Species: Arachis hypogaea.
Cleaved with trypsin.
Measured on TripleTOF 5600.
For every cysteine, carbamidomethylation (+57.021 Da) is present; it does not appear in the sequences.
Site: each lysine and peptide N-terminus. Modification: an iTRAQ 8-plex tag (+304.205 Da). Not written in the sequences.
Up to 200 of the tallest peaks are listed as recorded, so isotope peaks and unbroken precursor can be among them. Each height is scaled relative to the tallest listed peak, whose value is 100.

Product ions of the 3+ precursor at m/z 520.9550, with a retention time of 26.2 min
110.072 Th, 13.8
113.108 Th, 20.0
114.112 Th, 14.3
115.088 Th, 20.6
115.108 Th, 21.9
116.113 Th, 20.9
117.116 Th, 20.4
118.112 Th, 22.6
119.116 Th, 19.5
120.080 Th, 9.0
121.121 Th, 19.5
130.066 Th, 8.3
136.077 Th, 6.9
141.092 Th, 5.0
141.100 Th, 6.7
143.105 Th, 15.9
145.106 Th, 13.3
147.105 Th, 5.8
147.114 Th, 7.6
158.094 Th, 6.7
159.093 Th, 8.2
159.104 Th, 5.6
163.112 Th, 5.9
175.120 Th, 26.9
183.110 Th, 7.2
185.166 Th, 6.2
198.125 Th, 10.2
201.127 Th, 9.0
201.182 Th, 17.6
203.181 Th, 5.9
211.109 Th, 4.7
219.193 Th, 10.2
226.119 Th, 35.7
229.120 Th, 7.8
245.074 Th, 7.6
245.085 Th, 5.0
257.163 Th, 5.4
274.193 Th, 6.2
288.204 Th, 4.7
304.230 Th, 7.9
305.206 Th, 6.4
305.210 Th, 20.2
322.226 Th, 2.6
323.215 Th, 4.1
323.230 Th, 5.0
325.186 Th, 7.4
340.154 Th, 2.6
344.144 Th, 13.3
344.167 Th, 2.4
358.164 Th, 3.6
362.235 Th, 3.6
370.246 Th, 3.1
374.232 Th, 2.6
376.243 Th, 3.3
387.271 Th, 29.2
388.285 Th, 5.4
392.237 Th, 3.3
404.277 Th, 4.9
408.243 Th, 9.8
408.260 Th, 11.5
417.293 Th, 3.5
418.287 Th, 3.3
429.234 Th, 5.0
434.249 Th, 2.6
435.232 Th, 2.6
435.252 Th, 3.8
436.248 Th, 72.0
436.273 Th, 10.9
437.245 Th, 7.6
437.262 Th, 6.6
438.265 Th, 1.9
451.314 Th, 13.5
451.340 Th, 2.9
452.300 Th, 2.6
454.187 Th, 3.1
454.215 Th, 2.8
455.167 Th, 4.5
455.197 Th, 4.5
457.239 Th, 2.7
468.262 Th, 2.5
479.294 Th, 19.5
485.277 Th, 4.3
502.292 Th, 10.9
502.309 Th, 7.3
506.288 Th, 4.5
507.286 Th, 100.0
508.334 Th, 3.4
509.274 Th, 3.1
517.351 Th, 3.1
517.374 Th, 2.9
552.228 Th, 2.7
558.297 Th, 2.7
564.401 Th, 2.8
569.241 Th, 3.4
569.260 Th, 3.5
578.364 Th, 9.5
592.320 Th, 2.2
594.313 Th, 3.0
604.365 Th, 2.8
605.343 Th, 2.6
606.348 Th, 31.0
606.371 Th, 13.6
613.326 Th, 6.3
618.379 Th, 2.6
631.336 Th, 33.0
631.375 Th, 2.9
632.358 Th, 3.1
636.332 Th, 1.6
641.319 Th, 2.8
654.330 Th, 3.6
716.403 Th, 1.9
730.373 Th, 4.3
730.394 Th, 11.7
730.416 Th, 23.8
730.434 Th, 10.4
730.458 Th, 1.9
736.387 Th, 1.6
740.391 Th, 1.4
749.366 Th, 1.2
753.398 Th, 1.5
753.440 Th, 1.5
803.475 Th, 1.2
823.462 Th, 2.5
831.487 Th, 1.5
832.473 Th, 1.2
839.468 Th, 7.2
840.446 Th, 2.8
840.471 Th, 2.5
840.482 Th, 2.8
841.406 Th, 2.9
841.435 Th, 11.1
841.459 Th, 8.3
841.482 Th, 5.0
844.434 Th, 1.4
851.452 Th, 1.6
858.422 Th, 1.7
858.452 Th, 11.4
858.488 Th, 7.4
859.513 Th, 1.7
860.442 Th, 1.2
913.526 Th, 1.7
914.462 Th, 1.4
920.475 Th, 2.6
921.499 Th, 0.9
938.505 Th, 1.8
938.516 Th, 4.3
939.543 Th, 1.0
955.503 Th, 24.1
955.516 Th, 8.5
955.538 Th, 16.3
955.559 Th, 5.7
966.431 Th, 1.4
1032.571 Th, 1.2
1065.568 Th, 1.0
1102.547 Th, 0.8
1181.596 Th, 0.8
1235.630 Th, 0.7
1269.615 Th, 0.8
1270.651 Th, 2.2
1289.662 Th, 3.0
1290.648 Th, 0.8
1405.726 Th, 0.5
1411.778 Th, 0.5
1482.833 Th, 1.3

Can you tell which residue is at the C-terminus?
It is arginine (R).

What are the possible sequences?
MAVPQVEDIVR
Match probability: 99%

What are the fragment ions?
507.286: b2, 436.248: b1, 226.119: internal PQ, 631.336: y5, 606.348: b3, 387.271: y3, 175.120: y1, 730.416: y6, 118.112: reporter, 115.108: reporter, 116.113: reporter, 117.116: reporter, 305.210: intact tag, 113.108: reporter, 119.116: reporter, 121.121: reporter, 479.294: a2, 114.112: reporter, 344.144: internal VED, 408.260: a1, 858.452: y7, 841.435: y7-17, 502.292: y4, 578.364: a3, 955.516: y8, 245.074: internal ED, 325.186: internal VPQ, 158.094: y1-17, 613.326: y5-18, 257.163: y2-17, 485.277: y4-17, 370.246: y3-17, 840.446: y7-18, 1270.651: b9-17, 938.505: y8-17

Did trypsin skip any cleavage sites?
None were missed.

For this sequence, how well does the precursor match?
The theoretical m/z is 520.9622, which gives an error of -13.9 ppm.

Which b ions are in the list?
b1, b2 and b3.

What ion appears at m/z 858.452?
m/z 858.452 is y7: the last 7 residues (QVEDIVR), charge 1+.